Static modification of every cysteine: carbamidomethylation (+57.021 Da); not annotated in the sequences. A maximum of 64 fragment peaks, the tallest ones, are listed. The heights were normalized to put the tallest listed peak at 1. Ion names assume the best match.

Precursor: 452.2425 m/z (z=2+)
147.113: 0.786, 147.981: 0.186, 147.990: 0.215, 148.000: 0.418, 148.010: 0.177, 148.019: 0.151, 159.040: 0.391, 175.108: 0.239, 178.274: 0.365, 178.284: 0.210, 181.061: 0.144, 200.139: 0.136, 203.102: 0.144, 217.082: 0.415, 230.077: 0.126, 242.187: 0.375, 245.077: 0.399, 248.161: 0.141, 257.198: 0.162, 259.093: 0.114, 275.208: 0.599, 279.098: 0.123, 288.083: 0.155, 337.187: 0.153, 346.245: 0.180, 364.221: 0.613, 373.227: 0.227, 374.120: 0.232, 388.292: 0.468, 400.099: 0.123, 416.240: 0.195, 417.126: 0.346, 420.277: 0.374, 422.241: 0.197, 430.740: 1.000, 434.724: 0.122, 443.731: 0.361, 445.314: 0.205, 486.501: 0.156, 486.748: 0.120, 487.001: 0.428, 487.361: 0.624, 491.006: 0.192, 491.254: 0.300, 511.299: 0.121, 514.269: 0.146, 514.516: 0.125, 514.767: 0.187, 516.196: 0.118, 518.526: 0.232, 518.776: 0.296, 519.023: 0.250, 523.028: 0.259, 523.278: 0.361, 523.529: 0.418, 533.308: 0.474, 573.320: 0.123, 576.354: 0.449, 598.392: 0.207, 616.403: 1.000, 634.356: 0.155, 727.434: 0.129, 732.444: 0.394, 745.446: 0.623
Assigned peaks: 147.113 y(1) +K, 275.208 y(2) +K, 388.292 y(3) +L, 487.361 y(4) +V, 616.403 y(5) +E, 745.446 y(6) +E, 373.227 y(6)++, 159.040 b(1) +[Carbamyl]-D, 288.083 b(2) +E, 417.126 b(3) +E, 516.196 b(4) +V, 257.198 y(2)-H2O, 598.392 y(5)-H2O, 727.434 y(6)-H2O, 364.221 y(6)-H2O++, 443.731 prec-NH3++
Peptide matches:
- [Carbamyl]-DEEVLKK, 90%
Modifications: carbamylation on the N-terminus; Precursor mass error: -0.5 ppm; Intensity explained: 36%; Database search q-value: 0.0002; Neutral mass: 902.470 Da

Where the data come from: The study's record names Homo sapiens and Mus musculus. Recorded for this sample: genotype: JMJD5 wild type. enzyme=trypsin. Which instrument and fragmentation? Orbitrap Fusion Lumos and HCD.